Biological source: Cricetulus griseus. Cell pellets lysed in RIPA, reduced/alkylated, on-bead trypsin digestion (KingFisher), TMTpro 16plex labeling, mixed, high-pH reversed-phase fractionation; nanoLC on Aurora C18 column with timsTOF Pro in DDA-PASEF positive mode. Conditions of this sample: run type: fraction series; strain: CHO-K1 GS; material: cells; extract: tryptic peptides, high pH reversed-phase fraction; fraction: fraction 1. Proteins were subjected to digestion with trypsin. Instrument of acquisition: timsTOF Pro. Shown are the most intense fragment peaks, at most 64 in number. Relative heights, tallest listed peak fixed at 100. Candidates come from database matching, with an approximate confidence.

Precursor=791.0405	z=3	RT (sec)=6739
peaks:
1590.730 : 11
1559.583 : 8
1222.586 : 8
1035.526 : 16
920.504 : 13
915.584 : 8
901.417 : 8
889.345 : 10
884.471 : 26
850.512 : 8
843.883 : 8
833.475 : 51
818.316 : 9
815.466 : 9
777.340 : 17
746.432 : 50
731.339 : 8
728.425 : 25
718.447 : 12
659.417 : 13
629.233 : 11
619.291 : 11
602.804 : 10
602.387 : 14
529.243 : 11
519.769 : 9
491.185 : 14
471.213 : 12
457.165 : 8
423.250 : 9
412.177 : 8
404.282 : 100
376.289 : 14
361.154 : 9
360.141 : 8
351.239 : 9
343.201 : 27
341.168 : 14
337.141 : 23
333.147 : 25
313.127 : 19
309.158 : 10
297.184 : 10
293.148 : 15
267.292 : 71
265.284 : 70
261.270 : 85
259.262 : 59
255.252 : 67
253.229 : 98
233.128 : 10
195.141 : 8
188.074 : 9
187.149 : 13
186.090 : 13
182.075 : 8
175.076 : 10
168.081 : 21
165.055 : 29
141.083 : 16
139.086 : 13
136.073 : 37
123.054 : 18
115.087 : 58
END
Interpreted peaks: 404.282 (b1 +(+304.21)-V), 602.387 (b3 +PT), 659.417 (b4 +G), 746.432 (b5 +S), 833.475 (b6 +S), 920.504 (b7 +S), 1035.526 (b8 +D), 728.425 (b5-H2O), 815.466 (b6-H2O), 376.289 (a1), 718.447 (a5), 136.073 (immonium Y)
Likeliest peptide: (+304.21)-VPTGSSSDGEEQQGGPC(+57.02)VLY
Match confidence: very likely
Chemical formula: C93[13C]7H156N24[15N]2O38S; Monoisotopic mass: 2370.0970 Da; Mass error: +1.1 ppm; Explained intensity: 25%; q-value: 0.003; Neutral mass: 2370.100 Da; Order taken from the database: P2-T3, G9-Y20